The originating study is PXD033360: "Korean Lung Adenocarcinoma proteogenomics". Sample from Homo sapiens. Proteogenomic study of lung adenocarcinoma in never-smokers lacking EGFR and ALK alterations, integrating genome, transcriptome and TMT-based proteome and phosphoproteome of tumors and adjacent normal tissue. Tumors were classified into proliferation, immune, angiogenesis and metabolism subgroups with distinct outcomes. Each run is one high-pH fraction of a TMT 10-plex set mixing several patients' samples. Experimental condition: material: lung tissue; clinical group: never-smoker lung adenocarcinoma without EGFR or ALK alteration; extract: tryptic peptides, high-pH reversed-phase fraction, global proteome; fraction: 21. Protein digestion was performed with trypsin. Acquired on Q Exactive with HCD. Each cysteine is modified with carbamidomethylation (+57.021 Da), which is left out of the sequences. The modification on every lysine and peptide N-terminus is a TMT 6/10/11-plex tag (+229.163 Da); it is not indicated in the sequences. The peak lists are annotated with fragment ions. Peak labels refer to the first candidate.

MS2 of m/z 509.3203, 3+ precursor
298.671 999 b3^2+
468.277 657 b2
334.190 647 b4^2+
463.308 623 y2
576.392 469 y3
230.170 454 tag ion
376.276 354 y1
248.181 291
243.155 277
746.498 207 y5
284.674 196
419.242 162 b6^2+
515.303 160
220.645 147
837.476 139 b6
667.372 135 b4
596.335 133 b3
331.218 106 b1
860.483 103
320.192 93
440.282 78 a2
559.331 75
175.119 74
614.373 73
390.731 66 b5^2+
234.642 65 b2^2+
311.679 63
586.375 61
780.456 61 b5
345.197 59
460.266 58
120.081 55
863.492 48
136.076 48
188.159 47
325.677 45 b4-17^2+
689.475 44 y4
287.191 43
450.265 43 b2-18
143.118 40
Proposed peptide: THQALGILSK - 99%
Modifications: only the fixed ones
Theoretical neutral mass: 1524.9394 Da
Precursor mass error: -0.2 ppm
Intensity explained: 73%
Backbone bonds with an ion: 9 of 9
Species: Homo sapiens
Residues the ladder does not order: none